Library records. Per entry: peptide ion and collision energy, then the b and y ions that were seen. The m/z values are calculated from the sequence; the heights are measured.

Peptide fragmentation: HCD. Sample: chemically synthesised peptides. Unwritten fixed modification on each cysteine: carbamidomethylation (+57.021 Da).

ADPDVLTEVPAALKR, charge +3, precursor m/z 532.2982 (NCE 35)
175.119 9 y1
187.071 10 b2
279.690 2 y5++
303.214 2 y2
328.216 59 y6++
377.750 5 y7++
416.298 4 y3
487.335 15 y4
492.795 5 y9++
549.338 3 y10++
558.372 20 y5
598.872 2 y11++
655.425 100 y6
704.912 4 y13++
883.536 12 y8
984.584 20 y9
1097.668 8 y10
1196.736 2 y11

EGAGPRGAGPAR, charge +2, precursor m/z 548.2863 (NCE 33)
175.119 100 y1
187.071 16 b2
258.108 43 b3
315.130 9 b4
343.209 9 y3
391.225 7 y8++
400.230 25 y4
419.736 11 y9++
455.254 6 y10++
471.267 11 y5
483.765 8 y11++
528.289 50 y6
568.284 13 b6
696.342 18 b8
753.364 63 b9
921.454 62 b11

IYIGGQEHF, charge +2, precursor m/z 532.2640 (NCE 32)
166.086 18 y1
277.155 56 b2
303.145 36 y2
394.190 4 y7++
432.188 7 y3
617.268 14 y5
674.289 83 y6
787.373 100 y7
950.437 28 y8

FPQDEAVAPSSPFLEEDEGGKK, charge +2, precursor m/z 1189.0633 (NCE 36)
245.128 34 b2
275.208 9 y2
332.229 8 y3
373.187 17 b3
389.251 20 y4
488.214 38 b4
518.293 42 y5
617.257 25 b5
633.320 29 y6
688.294 35 b6
760.367 13 y14++
762.363 34 y7
787.362 12 b7
858.399 10 b8
891.405 38 y8
1004.490 32 y9
1248.611 61 y11
1335.643 24 y12
1373.637 14 b13
1422.675 15 y13
1519.728 100 y14
1590.765 56 y15
1689.833 8 y16

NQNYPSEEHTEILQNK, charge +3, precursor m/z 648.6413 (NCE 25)
147.113 1 y1
243.109 29 b2
261.156 3 y2
357.152 9 b3
389.214 2 y3
491.769 2 y8++
502.298 3 y4
520.215 10 b4
556.291 3 y9++
615.382 2 y5
620.812 3 y10++
664.328 7 y11++
712.854 100 y12++
744.425 2 y6
794.386 32 y13++
842.384 3 b14++
845.473 3 y7
851.408 54 y14++
982.532 2 y8
1111.574 1 y9
1424.702 3 y12

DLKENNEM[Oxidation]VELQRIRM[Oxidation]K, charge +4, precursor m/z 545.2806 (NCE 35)
147.113 55 y1
229.118 35 b2
294.148 4 y2
357.213 5 b3
357.674 5 b6++
360.221 1 y5++
396.901 3 y9+++
422.196 4 b7++
424.250 6 y6++
445.913 2 y10+++
450.249 2 y3
480.792 25 y7++
486.256 16 b4
545.313 100 y8++
594.848 67 y9++
600.299 17 b5
650.668 8 y15+++
668.365 27 y10++
714.342 13 b6
732.887 5 y11++
843.384 3 b7

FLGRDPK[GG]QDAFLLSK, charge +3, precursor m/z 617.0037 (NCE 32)
147.113 21 y1
234.145 38 y2
261.160 18 b2
347.229 22 y3
460.313 10 y4
464.754 5 b7++
474.282 6 b4
586.296 3 b9++
589.309 59 b5
607.381 11 y5
621.815 16 b10++
630.851 23 y10++
686.362 6 b6
766.415 16 y12++
793.445 25 y7
794.926 100 y13++
851.468 43 y14++
921.504 24 y8
928.500 7 b7
1242.623 14 b10
1260.695 5 y10

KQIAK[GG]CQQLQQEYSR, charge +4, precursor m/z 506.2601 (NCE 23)
175.119 8 y1
213.111 6 y3++
262.151 27 y2
341.661 11 y5++
342.214 13 b5++
367.194 10 b8+++
370.245 18 b3
404.889 7 b9+++
422.229 5 b6++
425.214 100 y3
441.282 19 b4
447.575 13 b10+++
462.233 7 y7++
486.258 11 b7++
490.261 18 b11+++
526.262 5 y8++
533.275 9 b12+++
550.287 75 b8++
554.257 70 y4
606.830 78 b9++
670.307 7 y10++
670.859 57 b10++
682.315 80 y5
734.888 23 b11++
791.376 7 y11++
799.409 11 b12++
810.374 11 y6

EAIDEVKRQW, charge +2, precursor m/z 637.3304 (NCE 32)
201.087 50 b2
205.097 7 y1
314.171 4 b3
333.156 3 y2
358.714 5 y5++
423.235 10 y6++
429.198 7 b4
471.256 4 b8++
480.749 31 y7++
489.257 34 y3
535.285 19 b9++
537.291 47 y8++
558.241 6 b5
572.809 25 y9++
617.352 49 y4
657.309 1 b6
716.420 42 y5
845.463 45 y6
941.505 5 b8
960.490 100 y7
1069.564 4 b9
1073.574 25 y8
1144.611 2 y9

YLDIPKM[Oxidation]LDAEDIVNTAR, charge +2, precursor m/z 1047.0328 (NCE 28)
175.119 5 y1
277.155 5 b2
392.182 43 b3
461.247 5 y4
505.266 6 b4
560.315 2 y5
673.399 9 y6
788.426 5 y7
794.904 100 y14++
851.446 28 y15++
877.449 4 b7
908.959 9 y16++
917.469 5 y8
965.501 2 y17++
988.506 16 y9
990.533 3 b8
1103.533 9 y10
1105.560 8 b9
1216.617 8 y11
1363.652 7 y12
1491.747 1 y13
1588.800 20 y14

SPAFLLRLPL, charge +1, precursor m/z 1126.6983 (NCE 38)
185.092 22 b2
229.155 26 y2
256.129 84 b3
342.239 4 y3
403.198 72 b4
498.340 11 y4
516.282 73 b5
629.366 31 b6
785.467 100 b7
898.551 14 b8
1039.666 7 y9

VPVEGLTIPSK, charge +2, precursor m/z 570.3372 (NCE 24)
147.113 1 y1
197.128 14 b2
234.145 1 y2
296.197 5 b3
331.198 19 y3
425.239 5 b4
444.282 2 y4
472.277 2 y9++
520.803 100 y10++
545.329 3 y5
595.345 2 b6
658.413 1 y6
696.393 2 b7
715.435 10 y7
809.477 5 b8
844.477 14 y8
943.546 14 y9
1040.599 5 y10